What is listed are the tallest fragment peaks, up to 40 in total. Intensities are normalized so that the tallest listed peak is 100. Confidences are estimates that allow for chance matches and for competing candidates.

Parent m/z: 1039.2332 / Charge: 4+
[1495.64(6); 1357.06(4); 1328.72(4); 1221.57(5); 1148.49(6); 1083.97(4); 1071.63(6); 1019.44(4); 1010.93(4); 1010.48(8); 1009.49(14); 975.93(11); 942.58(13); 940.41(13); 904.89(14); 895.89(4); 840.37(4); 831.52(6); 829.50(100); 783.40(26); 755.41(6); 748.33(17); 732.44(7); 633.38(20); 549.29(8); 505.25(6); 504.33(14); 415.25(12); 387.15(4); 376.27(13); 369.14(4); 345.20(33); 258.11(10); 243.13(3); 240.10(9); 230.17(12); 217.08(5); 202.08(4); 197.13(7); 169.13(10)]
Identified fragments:
376.27,y1
504.33,y2
633.38,y3
732.44,y4
829.50,y5
415.25,y5++
942.58,y6
1071.63,y7
1328.72,y9
345.20,b1
549.29,b3
783.40,b5
1009.49,b7
505.25,b7++
1221.57,b9
1495.64,b11
748.33,b11++
840.37,b13++
904.89,b14++
940.41,b15++
975.93,b16++
1019.44,b17++
1083.97,b18++
1148.49,b19++
1357.06,b23++
895.89,b14-H2O++
1010.93,b17-NH3++
755.41,a5
169.13,int(PV-CO)
197.13,int(PV)
202.08,int(SN)
217.08,int(SE)
240.10,int(EQ-H2O)
243.13,int(EI)
258.11,int(EQ)
369.14,int(EQE-H2O)
387.15,int(EQE)
230.17,whole tag
Candidate: [TMT6plex]-N[Deamidated]GFPHPEPDC[Carbamidomethyl]NPSEAASEESNSEIEQEIPVEQK[TMT6plex]
Match confidence: confident, 99%
Molecular formula: C170[13C]8H271N43[15N]2O67S
Error: -1.8 ppm
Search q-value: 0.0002
From protein: Nucleolar RNA helicase 2 (DDX21, Q9NR30)
Residues: 152-184
Taxon: Homo sapiens
Neutral mass: 4152.904 Da
Order not shown by the fragments: G2-F3, P4-H5, P6-E7, P8-D9, C10-N11, P12-S13, S20-E23, E25-Q26

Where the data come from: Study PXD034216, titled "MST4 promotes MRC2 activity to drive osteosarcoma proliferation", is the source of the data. Sampled organism(s): Homo sapiens. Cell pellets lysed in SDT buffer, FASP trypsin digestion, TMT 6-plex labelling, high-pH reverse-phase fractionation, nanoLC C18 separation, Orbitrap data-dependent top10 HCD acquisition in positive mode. Enzymatic digestion was performed using trypsin. Spectra were acquired by HCD fragmentation; the instrument was Orbitrap Fusion.